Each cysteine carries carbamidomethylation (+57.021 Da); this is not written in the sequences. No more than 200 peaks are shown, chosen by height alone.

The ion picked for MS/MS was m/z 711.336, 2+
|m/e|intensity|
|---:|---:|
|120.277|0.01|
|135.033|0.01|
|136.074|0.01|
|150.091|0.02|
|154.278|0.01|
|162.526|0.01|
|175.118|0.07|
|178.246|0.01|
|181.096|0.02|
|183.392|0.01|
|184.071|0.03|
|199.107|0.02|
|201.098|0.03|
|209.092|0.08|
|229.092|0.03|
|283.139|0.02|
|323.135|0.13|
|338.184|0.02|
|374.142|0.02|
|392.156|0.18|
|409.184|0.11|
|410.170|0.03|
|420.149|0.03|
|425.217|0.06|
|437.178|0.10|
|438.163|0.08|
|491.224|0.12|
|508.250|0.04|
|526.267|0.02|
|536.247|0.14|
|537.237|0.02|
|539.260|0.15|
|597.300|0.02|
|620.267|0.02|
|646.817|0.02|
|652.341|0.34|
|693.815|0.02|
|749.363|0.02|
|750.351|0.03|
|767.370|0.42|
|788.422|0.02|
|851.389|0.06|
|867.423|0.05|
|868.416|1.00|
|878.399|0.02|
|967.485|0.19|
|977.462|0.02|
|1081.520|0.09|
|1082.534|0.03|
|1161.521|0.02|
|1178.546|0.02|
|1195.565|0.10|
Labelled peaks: 175.118 (y(1)+ +R), 338.184 (y(2)+ +Y), 425.217 (y(3)+ +S), 539.260 (y(4)+ +N), 652.341 (y(5)+ +L), 767.370 (y(6)+ +N(deam)), 868.416 (y(7)+ +T), 967.485 (y(8)+ +V), 1081.520 (y(9)+ +N), 1195.565 (y(10)+ +N), 646.817 (y(11)++ +P), 749.363 (y(6)-H2O+), 750.351 (y(6)-NH3+), 851.389 (y(7)-NH3+), 1178.546 (y(10)-NH3+), 209.092 (b(2)-H2O+), 323.135 (b(3)-H2O+), 437.178 (b(4)-H2O+), 438.163 (b(4)-NH3+), 536.247 (b(5)-H2O+), 537.237 (b(5)-NH3+), 199.107 (a(2)+), 201.098 (internal-NN-CO), 229.092 (internal-NN), 136.074 (imm. Y)
Proposed sequence: EPNNVTN(deam)LNSYR
Match probability: 99%
Calculated monoisotopic mass: 1420.6583 Da
Share of listed intensity explained: 78%
Bond coverage: 11 of 11
Observed mass: 1420.657 Da
Order not shown by the fragments: none

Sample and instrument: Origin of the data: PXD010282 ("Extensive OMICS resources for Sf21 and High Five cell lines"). Species listed for the study: Spodoptera frugiperda and Trichoplusia ni. Sample details: strain: High Five; material: cells; extract: tryptic peptides, high pH reversed-phase prefractionated; method: MaxQuant Andromeda peak list, HCD FTMS. Digest: trypsin. The software merged each recognised isotope cluster into one peak at charge 1.